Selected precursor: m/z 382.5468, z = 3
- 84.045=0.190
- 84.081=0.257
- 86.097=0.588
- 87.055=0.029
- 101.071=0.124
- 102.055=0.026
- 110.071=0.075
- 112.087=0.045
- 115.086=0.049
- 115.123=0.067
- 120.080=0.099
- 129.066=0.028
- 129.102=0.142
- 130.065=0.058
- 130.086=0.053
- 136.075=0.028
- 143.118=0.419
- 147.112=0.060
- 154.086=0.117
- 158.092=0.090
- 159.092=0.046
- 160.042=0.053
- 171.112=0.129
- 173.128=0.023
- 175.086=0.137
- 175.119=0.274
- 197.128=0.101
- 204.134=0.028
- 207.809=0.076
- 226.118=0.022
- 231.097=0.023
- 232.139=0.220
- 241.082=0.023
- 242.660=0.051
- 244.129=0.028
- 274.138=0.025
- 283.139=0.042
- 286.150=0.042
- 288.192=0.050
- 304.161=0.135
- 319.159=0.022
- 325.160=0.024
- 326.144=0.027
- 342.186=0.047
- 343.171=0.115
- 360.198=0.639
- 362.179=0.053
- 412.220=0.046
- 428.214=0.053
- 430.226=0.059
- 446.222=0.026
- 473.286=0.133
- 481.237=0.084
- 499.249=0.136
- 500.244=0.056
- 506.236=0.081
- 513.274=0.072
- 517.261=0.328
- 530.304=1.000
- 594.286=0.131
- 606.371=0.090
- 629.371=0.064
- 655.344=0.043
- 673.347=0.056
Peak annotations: 175.119 = y1 +R | 232.139 = y2 +G | 360.198 = y3 +Q | 473.286 = y4 +L | 530.304 = y5 +G | 629.371 = y6 +V | 244.129 = b2 +DK | 446.222 = b4 +TT | 517.261 = b5 +A | 673.347 = b7 +VG | 158.092 = y1-NH3 | 342.186 = y3-H2O | 343.171 = y3-NH3 | 513.274 = y5-NH3 | 226.118 = b2-H2O | 428.214 = b4-H2O | 499.249 = b5-H2O | 655.344 = b7-H2O | 143.118 = int AV-CO | 171.112 = int AV | 274.138 = int TTA | 84.045 = Q-NH3 immonium | 84.081 = K-NH3 immonium | 86.097 = L/I immonium | 101.071 = Q immonium | 112.087 = R-NH3 immonium
Assignment: DKTTAVGLQGR
Certainty: 99%
Precursor mass error: -1.3 ppm
Explained intensity: 69%
Bonds covered: 8 of 10
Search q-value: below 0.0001
Taxon: Amycolatopsis mediterranei
Observed mass: 1144.619 Da
Order not fixed by the main ion series: D1-K2

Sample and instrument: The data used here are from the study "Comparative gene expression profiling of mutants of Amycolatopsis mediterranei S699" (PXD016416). The sample material stems from Amycolatopsis mediterranei S699. Sample details: material: cells. Proteolysis: trypsin. Acquisition instrument: Q Exactive.